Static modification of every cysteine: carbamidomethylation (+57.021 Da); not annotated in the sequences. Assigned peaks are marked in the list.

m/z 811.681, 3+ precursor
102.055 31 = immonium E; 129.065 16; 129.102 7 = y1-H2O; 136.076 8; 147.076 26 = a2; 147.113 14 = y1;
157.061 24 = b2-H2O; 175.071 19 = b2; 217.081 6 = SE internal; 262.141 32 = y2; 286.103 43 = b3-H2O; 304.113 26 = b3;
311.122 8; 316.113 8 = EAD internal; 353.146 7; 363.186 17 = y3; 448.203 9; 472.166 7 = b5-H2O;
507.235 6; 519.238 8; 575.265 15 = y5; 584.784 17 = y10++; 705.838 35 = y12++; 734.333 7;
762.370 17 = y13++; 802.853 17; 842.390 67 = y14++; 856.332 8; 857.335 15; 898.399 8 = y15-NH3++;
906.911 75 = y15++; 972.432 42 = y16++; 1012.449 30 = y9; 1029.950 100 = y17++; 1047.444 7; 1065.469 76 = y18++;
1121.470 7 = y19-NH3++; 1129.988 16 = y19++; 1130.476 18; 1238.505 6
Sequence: SSEADMECLNQRPPENPDTDK - almost certain, 99%
PTMs: only the fixed ones
Formula: C96H153N29O41S2
Calculated mass: 2432.0220 Da
Explained intensity: 84%
Bond coverage: 14 of 20
Protein match: Heat shock protein 105 kDa (HSPH1, Q92598)
Residues: 509-529
Species: Homo sapiens
Precursor neutral mass: 2432.021 Da
Order not fixed by the main ion series: N10-Q11, P13-N16, P17-D18

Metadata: The sample was obtained from Homo sapiens. The sample: material: colorectal tissue, microdissected cells (FFPE); clinical group: cancer. Fragment ions were generated by HCD.